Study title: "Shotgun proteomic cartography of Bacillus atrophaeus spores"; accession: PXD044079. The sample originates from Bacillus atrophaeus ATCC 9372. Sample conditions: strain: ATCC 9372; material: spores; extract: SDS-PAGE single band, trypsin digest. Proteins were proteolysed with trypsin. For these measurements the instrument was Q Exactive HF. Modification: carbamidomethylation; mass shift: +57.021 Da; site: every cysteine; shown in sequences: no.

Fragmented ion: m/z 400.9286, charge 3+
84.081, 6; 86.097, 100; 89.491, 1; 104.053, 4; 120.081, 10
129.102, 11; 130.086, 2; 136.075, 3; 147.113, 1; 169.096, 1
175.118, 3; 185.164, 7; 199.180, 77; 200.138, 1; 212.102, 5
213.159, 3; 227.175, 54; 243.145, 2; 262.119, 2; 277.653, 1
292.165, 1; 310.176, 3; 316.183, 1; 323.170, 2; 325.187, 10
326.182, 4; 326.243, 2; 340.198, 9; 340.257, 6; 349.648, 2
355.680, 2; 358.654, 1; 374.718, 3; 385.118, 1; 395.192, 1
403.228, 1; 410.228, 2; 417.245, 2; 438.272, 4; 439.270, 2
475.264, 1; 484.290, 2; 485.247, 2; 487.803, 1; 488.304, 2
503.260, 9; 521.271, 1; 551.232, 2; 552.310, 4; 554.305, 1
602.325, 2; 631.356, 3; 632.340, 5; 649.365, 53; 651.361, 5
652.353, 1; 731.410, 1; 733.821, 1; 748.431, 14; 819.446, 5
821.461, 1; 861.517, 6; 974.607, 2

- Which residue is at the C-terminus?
  The residue is lysine (K).

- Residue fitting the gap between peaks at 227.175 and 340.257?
  The gap amounts to 113.082; the matching residue is leucine or isoleucine (L/I) at residue mass 113.084.

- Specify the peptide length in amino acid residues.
  Length: 10 residues.

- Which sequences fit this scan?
  LILLVPNKYK
Confidence in the match: 99%
Alternatives: none

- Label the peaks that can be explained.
  86.10 = Imm-L/I, 199.18 = a2, 227.18 = b2, 649.37 = y5, 748.43 = y6, 129.10 = y1-H2O, 325.19 = y5(2+), 340.20 = int. PNK, 503.26 = int. PNKY, 185.16 = int. LV-CO, 340.26 = b3, 84.08 = Imm-K-NH3, 861.52 = y7, 212.10 = int. PN, 632.34 = y5-NH3, 552.31 = y4, 438.27 = y3, 213.16 = int. LV, 310.18 = y2, 374.72 = y6(2+), 136.08 = Imm-Y, 243.15 = int. NK, 130.09 = y1-NH3, 326.24 = int. LLV, 974.61 = y8, 147.11 = y1, 731.41 = y6-NH3, 487.80 = y8(2+), 292.17 = y2-H2O

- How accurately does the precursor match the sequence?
  The computed m/z is 400.9287; the error is therefore -0.2 ppm.

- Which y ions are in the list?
  y1, y2, y3, y4, y5, y6, y7 and y8.

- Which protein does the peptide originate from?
  Bacteriocin-associated integral membrane protein (BATR1942_20270, A0ABM5M486), residues 470 to 479.